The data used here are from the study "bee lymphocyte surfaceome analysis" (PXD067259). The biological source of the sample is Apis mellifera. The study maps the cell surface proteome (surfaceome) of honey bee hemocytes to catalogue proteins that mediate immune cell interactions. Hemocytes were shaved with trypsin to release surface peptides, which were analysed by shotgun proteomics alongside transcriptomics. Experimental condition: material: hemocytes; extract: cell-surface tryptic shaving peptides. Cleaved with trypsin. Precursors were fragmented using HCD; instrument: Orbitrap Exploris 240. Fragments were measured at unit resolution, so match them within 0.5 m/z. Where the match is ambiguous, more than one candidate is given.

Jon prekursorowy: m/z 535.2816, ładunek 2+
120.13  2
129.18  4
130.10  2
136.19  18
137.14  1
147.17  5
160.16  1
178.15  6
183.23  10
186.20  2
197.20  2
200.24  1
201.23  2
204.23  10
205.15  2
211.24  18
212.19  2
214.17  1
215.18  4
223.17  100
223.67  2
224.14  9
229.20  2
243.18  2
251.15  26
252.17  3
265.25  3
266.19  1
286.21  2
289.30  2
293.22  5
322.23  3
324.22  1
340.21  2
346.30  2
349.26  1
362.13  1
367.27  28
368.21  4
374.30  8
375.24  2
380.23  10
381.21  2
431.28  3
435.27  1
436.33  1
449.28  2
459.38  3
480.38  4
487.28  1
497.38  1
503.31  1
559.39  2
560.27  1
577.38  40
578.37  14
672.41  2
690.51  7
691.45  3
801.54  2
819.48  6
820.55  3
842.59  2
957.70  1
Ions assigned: 223.17 (a2), 577.38 (y5), 367.27 (y3), 251.15 (b2), 136.19 (imm(Y)), 578.37 (y5 isotope), 204.23 (y2), 380.23 (b3), 690.51 (y6), 819.48 (y7), 147.17 (y1), 129.18 (y1-H2O), 368.21 (y3 isotope), 480.38 (y4), 691.45 (y6 isotope), 820.55 (y7 isotope), 559.39 (y5-H2O), 186.20 (y2-H2O), 801.54 (y7-H2O), 381.21 (b3 isotope), 560.27 (y5-H2O isotope)
Leading candidate: SYEIPLYGK
ID confidence: 0.99
Calculated mass: 1068.5492 Da; Bond coverage: 7 of 8; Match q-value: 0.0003; Protein match: Hexamerin 70c (Hex70c, A0A8U1C2Y4)